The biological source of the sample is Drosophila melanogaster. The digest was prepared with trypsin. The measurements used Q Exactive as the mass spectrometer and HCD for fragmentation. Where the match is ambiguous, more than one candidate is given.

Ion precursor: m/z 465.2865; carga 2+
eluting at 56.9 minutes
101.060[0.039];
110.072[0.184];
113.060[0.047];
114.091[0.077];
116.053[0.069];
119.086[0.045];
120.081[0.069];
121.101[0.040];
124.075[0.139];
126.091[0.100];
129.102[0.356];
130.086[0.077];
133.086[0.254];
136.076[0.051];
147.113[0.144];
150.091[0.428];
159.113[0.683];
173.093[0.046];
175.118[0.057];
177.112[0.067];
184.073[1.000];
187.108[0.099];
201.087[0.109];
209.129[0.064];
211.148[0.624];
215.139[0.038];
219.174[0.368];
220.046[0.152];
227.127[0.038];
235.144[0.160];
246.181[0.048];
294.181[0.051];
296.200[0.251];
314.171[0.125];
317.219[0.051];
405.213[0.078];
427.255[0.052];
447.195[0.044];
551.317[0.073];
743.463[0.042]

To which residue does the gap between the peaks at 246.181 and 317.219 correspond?
The residue mass of alanine (A) is 71.037, which matches the gap of 71.038.

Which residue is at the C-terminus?
K, that is, lysine.

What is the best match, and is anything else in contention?
  SVAELLAVK: 0.98

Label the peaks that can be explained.
147.11: y1
246.18: y2
317.22: y3
743.46: y7
187.11: b2
129.10: y1-18
130.09: y1-17
159.11: a2

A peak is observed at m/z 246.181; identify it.
It is y2 at m/z 246.181: the last 2 residues (VK), charge 1+.